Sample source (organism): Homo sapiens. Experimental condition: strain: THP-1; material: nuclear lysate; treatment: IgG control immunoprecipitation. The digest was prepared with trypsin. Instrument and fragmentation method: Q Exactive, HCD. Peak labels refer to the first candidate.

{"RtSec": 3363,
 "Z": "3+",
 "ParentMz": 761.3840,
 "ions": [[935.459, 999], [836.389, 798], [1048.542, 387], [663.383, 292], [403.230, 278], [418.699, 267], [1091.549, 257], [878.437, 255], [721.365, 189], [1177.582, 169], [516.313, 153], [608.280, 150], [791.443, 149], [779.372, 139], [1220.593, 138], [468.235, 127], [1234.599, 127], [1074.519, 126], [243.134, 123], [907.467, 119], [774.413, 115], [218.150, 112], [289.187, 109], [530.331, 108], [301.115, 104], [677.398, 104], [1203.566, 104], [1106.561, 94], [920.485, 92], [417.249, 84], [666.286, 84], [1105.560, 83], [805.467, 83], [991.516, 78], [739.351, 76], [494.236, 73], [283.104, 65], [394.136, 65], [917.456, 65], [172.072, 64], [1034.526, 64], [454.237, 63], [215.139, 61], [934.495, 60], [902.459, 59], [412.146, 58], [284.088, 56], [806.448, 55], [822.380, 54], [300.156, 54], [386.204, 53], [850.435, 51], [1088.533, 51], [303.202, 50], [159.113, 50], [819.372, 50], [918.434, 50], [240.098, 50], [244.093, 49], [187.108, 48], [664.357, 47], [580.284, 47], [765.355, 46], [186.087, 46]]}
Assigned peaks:
218.150	y2 +AK
289.187	y3 +A
403.230	y4 +N
516.313	y5 +I
663.383	y6 +F
791.443	y7 +Q
920.485	y8 +E
1034.526	y9 +N
1091.549	y10 +G
1220.593	y11 +E
494.236	b4
608.280	b5 +N
721.365	b6 +I
386.204	y4-NH3
774.413	y7-NH3
1074.519	y10-NH3
1203.566	y11-NH3
580.284	a5
283.104	internal-EGN-H2O
300.156	internal-LEG
301.115	internal-EGN
Best hit: (cam)-LGEHNIEVLEGNEQFINAAK
Confidence: 45%
Next best: LGEH(cam)NIEVLEGNEQFINAAK (25%)
The peaks do not settle the modification site.
Measured neutral mass: 2281.130 Da